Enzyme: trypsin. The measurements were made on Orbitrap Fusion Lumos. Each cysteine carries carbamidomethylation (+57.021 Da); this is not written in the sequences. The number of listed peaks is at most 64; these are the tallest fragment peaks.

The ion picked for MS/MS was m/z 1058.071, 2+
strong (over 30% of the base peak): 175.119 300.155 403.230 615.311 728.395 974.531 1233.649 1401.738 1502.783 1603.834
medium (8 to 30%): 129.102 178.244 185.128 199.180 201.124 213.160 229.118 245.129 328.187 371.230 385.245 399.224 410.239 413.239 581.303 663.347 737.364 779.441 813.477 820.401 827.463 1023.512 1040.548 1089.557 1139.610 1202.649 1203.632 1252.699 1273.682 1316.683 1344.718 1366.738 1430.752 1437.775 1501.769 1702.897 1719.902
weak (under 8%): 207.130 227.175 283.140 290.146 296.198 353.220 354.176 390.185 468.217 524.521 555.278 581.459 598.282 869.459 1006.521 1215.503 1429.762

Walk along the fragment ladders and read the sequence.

Taking the precursor at m/z 1058.071 with its charge of 2+, we get a neutral mass of 2114.127 Da.

y ions in order from the C-terminus, measured from water plus a proton (19.018):
y1 175.119: +156.101 = R
y2 290.146: +115.027 = D
y3 403.230: +113.084 = L/I
y5 615.311: +212.081 = perhaps D + P (order unknown)
y6 728.395: +113.084 = L/I
y7 827.463: +99.068 = V
y8 974.531: +147.068 = F
y9 1089.557: +115.026 = D
y10 1202.649: +113.092 = L/I
y11 1273.682: +71.033 = A
y12 1344.718: +71.036 = A
y13 1401.738: +57.020 = G
y14 1502.783: +101.045 = T
y15 1603.834: +101.051 = T
y16 1702.897: +99.063 = V
Last y ion to MH+: 412.24 = an unresolved gap

b series, reading in from the N-terminus, initial value a proton (1.007):
b2 185.128: +184.121 = perhaps A + L/I (order unknown)
b3 300.155: +115.027 = D
b4 413.239: +113.084 = L/I

Result: (184.121 Da)DLVTTGAALDFVL(212.081 Da)LDR, incomplete where a mass is shown. Leu and Ile weigh the same, so both are written L.

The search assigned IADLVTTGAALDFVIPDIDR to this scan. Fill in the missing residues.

IA accounts for the 184.121 gap (calc. 184.121).
PD accounts for the 212.081 gap (calc. 212.080).
Calculated mass 2114.126 Da; observed 2114.127 Da.

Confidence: very high, 99%
Marked peaks:
175.119,y1
290.146,y2
403.230,y3
615.311,y5
728.395,y6
827.463,y7
974.531,y8
1089.557,y9
1202.649,y10
1273.682,y11
1344.718,y12
1401.738,y13
1502.783,y14
1603.834,y15
1702.897,y16
185.128,b2
300.155,b3
413.239,b4
598.282,y5-NH3
385.245,a4
201.124,internal VT
213.160,internal LV
229.118,internal DL
328.187,internal DLV
399.224,internal ADLV